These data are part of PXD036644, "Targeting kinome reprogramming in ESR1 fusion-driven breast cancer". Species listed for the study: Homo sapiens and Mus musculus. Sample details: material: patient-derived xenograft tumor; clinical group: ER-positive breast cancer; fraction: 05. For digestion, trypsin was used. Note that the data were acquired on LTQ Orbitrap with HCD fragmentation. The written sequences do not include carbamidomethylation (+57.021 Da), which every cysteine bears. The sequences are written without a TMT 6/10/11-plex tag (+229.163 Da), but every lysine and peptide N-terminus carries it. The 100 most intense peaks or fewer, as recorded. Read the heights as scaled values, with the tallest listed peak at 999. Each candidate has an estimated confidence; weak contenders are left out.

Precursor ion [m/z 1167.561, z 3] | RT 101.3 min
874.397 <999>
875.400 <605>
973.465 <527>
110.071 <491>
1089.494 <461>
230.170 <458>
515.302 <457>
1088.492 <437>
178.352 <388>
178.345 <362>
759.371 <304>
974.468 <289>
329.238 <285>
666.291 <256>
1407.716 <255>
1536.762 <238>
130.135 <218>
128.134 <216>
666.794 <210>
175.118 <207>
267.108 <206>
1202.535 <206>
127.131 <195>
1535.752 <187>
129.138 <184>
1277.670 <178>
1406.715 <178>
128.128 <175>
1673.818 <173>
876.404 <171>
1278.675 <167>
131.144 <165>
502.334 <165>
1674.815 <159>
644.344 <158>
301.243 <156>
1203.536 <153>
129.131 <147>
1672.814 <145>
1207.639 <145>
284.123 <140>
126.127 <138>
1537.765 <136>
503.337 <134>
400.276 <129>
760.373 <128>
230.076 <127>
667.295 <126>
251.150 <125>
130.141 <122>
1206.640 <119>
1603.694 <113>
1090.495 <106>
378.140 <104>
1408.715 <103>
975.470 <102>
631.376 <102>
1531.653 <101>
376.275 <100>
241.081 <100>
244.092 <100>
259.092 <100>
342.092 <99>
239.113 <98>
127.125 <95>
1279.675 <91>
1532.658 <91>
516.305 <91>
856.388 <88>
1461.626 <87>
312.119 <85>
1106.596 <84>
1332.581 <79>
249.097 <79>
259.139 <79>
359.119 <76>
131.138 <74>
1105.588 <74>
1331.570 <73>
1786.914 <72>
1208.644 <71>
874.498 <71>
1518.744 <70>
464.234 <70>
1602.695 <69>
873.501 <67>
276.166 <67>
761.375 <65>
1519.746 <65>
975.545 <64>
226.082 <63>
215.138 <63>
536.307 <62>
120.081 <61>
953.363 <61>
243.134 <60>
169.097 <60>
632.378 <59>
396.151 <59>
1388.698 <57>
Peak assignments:
175.12: y1 +R
276.17: y2 +T
502.33: y4 +LL
631.38: y5 +E
873.50: y7 +IE
1105.59: y9 +MT
1206.64: y10 +T
1277.67: y11 +A
1406.72: y12 +E
1535.75: y13 +E
1672.81: y14 +H
329.24: b1 +V
400.28: b2 +A
515.30: b3 +D
644.34: b4 +E
759.37: b5 +D
874.40: b6 +D
973.47: b7 +V
1088.49: b8 +D
1202.54: b9 +N
1331.57: b10 +E
1531.65: b12 +EA
1602.70: b13 +A
259.14: y2-NH3
1388.70: y12-H2O
1518.74: y13-NH3
856.39: b6-H2O
301.24: a1
215.14: internal TI
226.08: internal NE-H2O
230.08: internal DN
239.11: internal HE-CO
241.08: internal EE-H2O
243.13: internal IE
244.09: internal NE
249.10: internal HE-H2O
251.15: internal LH
259.09: internal EE
267.11: internal HE
359.12: internal DNE
378.14: internal HEE-H2O
396.15: internal HEE
110.07: Imm-H
230.17: whole tag
126.13: reporter
127.13: reporter
127.13: reporter
128.13: reporter
128.13: reporter
129.13: reporter
129.14: reporter
130.14: reporter
130.14: reporter
131.14: reporter
131.14: reporter
516.31: b3 M+1
632.38: y5 M+1
760.37: b5 M+1
761.38: b5 M+2
874.50: y7 M+1
875.40: b6 M+1
876.40: b6 M+2
974.47: b7 M+1
975.47: b7 M+2
1089.49: b8 M+1
1090.50: b8 M+2
1106.60: y9 M+1
1203.54: b9 M+1
1207.64: y10 M+1
1208.64: y10 M+2
1278.68: y11 M+1
1279.68: y11 M+2
1332.58: b10 M+1
1407.72: y12 M+1
1408.72: y12 M+2
1519.75: y13-NH3 M+1
1532.66: b12 M+1
1536.76: y13 M+1
1537.77: y13 M+2
1603.69: b13 M+1
1673.82: y14 M+1
1674.82: y14 M+2
Possible peptides:
1) VADEDDVDNEEAALLHEEATMTIEELLTR (99%)
Modified residues: only the fixed ones | Matched intensity: 85% | Precursor neutral mass: 3499.661 Da | Order taken from the database: E11-A12, M21-T22, I23-E24